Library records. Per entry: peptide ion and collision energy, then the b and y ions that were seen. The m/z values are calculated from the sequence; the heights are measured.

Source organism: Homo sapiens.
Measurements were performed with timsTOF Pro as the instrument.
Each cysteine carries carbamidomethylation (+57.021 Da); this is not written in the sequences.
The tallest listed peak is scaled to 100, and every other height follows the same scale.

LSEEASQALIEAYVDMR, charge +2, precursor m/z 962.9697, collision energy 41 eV
BEGIN PEAKS
(306.159 54) = y2
(421.186 95) = y3
(459.209 79) = b4
(520.255 78) = y4
(530.246 56) = b5
(617.278 16) = b6
(683.318 56) = y5
(745.336 45) = b7
(754.355 100) = y6
(816.373 46) = b8
(883.398 94) = y7
(929.457 18) = b9
(996.482 39) = y8
(1042.542 33) = b10
(1109.566 28) = y9
(1180.603 36) = y10
(1308.662 44) = y11
(1395.694 38) = y12
END PEAKS

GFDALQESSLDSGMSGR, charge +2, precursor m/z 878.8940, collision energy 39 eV
BEGIN PEAKS
(205.097 73) = b2
(232.140 20) = y2
(320.124 78) = b3
(391.161 72) = b4
(504.245 74) = b5
(507.234 47) = y5
(594.266 43) = y6
(632.304 100) = b6
(709.293 28) = y7
(761.346 39) = b7
(822.377 22) = y8
(848.378 44) = b8
(909.409 61) = y9
(935.411 18) = b9
(996.441 52) = y10
(1048.495 49) = b10
(1125.484 45) = y11
(1253.543 42) = y12
(1437.664 24) = y14
END PEAKS

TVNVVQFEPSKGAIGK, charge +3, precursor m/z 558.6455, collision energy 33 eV
BEGIN PEAKS
(379.232 82) = y8^2
(414.235 100) = b4
(445.277 33) = y5
(513.303 73) = b5
(757.457 55) = y8
(886.499 37) = y9
(1161.626 22) = y11
END PEAKS

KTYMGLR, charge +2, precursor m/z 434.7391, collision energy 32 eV
BEGIN PEAKS
(288.203 100) = y2
(476.265 89) = y4
(524.254 83) = b4
(639.328 94) = y5
(740.376 41) = y6
END PEAKS